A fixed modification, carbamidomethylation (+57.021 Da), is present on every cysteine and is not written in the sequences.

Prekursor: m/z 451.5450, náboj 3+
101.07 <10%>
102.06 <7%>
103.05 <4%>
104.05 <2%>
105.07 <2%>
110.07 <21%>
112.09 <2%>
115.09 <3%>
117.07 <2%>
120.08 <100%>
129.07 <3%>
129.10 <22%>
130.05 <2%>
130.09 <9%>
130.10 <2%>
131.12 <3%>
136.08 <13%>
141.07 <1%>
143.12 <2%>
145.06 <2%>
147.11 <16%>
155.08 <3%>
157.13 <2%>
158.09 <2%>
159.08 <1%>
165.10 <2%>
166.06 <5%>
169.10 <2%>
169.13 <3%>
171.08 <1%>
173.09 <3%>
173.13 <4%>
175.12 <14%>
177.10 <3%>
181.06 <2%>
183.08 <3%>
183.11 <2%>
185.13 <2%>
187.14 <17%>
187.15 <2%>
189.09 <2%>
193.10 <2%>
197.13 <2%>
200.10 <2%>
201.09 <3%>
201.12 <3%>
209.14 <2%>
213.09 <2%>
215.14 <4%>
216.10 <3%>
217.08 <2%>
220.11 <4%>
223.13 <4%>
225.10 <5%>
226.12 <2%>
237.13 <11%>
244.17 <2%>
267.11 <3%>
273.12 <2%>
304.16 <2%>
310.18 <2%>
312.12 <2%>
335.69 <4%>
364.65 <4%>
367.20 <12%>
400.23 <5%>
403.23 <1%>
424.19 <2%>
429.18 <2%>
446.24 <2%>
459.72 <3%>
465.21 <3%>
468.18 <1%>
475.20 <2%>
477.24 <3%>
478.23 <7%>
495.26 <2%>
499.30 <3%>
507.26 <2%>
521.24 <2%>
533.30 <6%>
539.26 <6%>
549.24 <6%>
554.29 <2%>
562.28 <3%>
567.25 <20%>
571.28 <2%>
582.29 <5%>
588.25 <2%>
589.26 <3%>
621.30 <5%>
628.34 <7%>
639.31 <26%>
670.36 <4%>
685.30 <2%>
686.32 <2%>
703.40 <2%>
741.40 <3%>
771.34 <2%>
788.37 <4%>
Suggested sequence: VHSEGGFGSQGYK
Probability correct: 0.99
Monoisotopic mass: 1351.6157 Da
Precursor mass error: -1.9 ppm
Intensity explained: 61%
Cleavages seen: 8 of 12
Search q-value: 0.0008
Protein: Phenylalanine--tRNA ligase alpha subunit (FARSA, A0A671Y4H1)
Location: 299-311
Precursor neutral mass: 1351.613 Da
Stretches of unproven order: V1-H2, S3-G6
Ion assignments:
- 101.07: imm(Q)
- 102.06: imm(E)
- 110.07: imm(H)
- 117.07: GS-CO internal
- 120.08: imm(F)
- 129.10: y_1-H2O
- 130.09: y_1-NH3
- 136.08: imm(Y)
- 145.06: GS internal
- 147.11: y_1
- 189.09: SE-CO internal
- 209.14: a_2
- 216.10: SQ internal
- 217.08: SE internal
- 225.10: HS internal
- 237.13: b_2
- 273.12: GSQ internal
- 310.18: y_2
- 367.20: y_3
- 477.24: y_4-H2O
- 478.23: y_4-NH3
- 495.26: y_4
- 539.26: a_6
- 549.24: b_6-H2O
- 567.25: b_6
- 582.29: y_5
- 621.30: y_6-H2O
- 639.31: y_6
- 771.34: b_8

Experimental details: Species of origin: Sparus aurata. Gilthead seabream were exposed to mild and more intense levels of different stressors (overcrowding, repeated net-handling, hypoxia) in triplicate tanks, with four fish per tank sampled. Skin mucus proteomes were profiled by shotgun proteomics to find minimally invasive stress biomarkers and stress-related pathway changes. The sample: material: skin mucus; treatment: hypoxia. Digested with trypsin. Mass spectrometer: Q Exactive.